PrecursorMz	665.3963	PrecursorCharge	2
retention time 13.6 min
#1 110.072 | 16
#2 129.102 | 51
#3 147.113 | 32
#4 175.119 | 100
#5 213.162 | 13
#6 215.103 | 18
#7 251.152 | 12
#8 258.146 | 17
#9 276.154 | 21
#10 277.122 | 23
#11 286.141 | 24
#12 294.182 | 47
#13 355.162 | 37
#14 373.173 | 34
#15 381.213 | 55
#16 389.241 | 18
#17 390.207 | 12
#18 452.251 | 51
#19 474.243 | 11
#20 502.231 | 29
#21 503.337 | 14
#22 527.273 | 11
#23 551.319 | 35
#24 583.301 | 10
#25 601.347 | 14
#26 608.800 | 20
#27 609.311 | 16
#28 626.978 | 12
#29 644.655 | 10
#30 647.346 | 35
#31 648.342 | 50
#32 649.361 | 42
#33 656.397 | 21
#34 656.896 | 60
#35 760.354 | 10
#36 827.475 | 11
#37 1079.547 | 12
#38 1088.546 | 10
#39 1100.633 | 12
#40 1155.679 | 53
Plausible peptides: {"IVLSREESLKR": "90%"}
Modifications: none | Elemental formula: C57H104N18O18 | Share of listed intensity explained: 34% | Backbone bonds with an ion: 4 of 10 | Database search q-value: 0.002 | Precursor neutral mass: 1328.778 Da
Peak identities: 175.119 y1+ | 213.162 b2+ | 381.213 y6++ | 502.231 int. SREE | 503.337 y4+ | 656.397 parent-H2O++ | 656.896 parent-NH3++ | 827.475 b7+ | 1100.633 y9-NH3+ | 1155.679 b10+

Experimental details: The study's record names Cellulophaga lytica and Pseudosulfitobacter pseudonitzschiae. Recorded for this sample: material: cells from agar colonies; medium: RMAR agar (1.2% agar). Digestion was done with trypsin. Spectra were acquired by HCD fragmentation; the instrument was Orbitrap Exploris 480.